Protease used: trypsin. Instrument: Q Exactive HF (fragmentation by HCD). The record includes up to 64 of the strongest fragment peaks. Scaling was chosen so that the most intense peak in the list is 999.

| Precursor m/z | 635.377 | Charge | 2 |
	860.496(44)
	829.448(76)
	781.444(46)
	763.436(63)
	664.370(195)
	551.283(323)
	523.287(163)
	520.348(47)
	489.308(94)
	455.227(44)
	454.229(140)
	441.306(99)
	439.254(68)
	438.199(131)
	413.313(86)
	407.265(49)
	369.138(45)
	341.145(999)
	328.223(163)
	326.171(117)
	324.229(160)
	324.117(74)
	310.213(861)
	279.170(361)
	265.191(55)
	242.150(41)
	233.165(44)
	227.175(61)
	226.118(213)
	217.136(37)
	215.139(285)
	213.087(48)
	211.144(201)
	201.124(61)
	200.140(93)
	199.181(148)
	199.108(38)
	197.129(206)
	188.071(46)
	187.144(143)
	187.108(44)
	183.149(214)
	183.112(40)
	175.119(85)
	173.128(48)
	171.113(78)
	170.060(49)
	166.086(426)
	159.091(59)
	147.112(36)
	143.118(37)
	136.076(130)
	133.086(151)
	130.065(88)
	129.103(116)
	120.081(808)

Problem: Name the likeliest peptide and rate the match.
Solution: LTIIPQDPILF (confidence 0.99)

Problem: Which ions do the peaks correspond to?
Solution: y(1) +F (166.086), y(2) +L (279.170), y(4) +PI (489.308), y(7) +PQD (829.448), b(2) +LT (215.139), b(3) +I (328.223), b(4) +I (441.306), b(7) +PQD (781.444), b(2)-H2O (197.129), b(3)-H2O (310.213), b(5)-H2O (520.348), b(7)-H2O (763.436), b(8)-H2O (860.496), a(2) (187.144), a(4) (413.313), internal IP-CO (183.149), internal II-CO (199.181), internal IP (211.144), internal DP (213.087), internal PQ (226.118), internal II (227.175), internal IIP (324.229), internal DPI (326.171), internal PQD (341.145), internal PQDP (438.199), internal DPIL (439.254), internal IPQD (454.229), internal PQDPI (551.283), internal PQDPIL (664.370), imm F (120.081)

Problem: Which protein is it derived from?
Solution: ATP-binding cassette sub-family C member 2 (Abcc2, Q8VI47), residues 1375 to 1385 (shared; other genes: 3).